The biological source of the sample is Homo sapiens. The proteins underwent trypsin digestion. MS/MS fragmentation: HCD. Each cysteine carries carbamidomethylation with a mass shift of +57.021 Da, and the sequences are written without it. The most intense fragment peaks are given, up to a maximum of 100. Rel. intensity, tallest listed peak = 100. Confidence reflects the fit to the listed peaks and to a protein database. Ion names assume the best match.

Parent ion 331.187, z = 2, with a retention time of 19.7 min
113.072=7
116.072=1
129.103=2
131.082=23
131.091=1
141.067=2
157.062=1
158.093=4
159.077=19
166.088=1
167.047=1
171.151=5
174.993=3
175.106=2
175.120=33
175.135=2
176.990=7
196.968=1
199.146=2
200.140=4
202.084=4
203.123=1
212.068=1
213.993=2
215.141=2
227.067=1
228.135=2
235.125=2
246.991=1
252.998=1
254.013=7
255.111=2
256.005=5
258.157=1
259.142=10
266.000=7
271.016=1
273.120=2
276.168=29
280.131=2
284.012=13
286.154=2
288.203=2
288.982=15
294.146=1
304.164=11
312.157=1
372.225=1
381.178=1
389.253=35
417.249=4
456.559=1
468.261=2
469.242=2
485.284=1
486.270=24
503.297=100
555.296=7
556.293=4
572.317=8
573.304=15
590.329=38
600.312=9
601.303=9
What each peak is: y1 +R at 175.120, y2 +T at 276.168, y3 +L at 389.253, y4 +N at 503.297, y5 +S at 590.329, b2 +AS at 159.077, b3 +N at 273.120, y1-17 at 158.093, y2-18 at 258.157, y2-17 at 259.142, y3-17 at 372.225, y4-18 at 485.284, y4-17 at 486.270, y5-18 at 572.317, y5-17 at 573.304, b2-18 at 141.067, b3-18 at 255.111, b5-18 at 469.242, a2 at 131.082, internal-NL-28 at 200.140, internal-SN at 202.084, internal-LT at 215.141, internal-NL at 228.135
Assignment: ASNLTR 99%
PTMs: none
Chemical formula: C26H48N10O10
Matched intensity: 71%
Backbone bonds with an ion: 5 of 5
Order taken from the database: none